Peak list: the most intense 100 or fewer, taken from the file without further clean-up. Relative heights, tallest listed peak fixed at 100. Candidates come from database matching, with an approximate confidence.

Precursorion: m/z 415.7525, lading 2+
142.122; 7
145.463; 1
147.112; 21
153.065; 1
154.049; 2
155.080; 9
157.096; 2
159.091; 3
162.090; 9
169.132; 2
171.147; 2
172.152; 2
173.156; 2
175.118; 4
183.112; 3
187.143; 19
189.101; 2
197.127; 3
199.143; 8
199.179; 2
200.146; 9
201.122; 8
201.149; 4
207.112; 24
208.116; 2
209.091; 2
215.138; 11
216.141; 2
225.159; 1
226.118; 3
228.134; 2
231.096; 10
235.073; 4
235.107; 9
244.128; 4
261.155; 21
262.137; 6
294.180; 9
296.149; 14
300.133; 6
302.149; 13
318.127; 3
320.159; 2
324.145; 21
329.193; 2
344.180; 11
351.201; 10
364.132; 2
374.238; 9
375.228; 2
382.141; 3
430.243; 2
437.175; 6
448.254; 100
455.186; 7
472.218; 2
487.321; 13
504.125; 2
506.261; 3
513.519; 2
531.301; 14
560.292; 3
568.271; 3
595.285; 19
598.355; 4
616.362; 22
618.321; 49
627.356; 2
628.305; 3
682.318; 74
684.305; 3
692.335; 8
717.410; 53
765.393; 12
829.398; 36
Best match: ITELLNK
Probability: 50%
Could also be: ITELINK (50%)
Leucine and isoleucine cannot be told apart here.
Peak annotations, taking the likeliest candidate:
147.112 → y1
187.143 → a2
197.127 → b2-H2O
215.138 → b2
216.141 → b2 iso1
244.128 → y2-NH3
261.155 → y2
344.180 → b3
374.238 → y3
487.321 → y4
598.355 → y5-H2O
616.362 → y5
717.410 → y6

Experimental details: The origin of the sample is Homo sapiens. The study develops a BioID proximity-labelling design for endogenous p53 in which a T2A-BirA* module is knocked into the TP53 locus and a base editor converts T2A cleavage into a p53-BirA* fusion, giving isogenic control and bait populations. Endogenous-design samples are compared with forced overexpression of p53-BirA* and parental controls by label-free quantification after doxorubicin treatment, in biological triplicate. Digest: trypsin. Acquired on Q Exactive. Peaks come from MaxQuant's processed lists, in which most multiply charged fragments are given as 1+.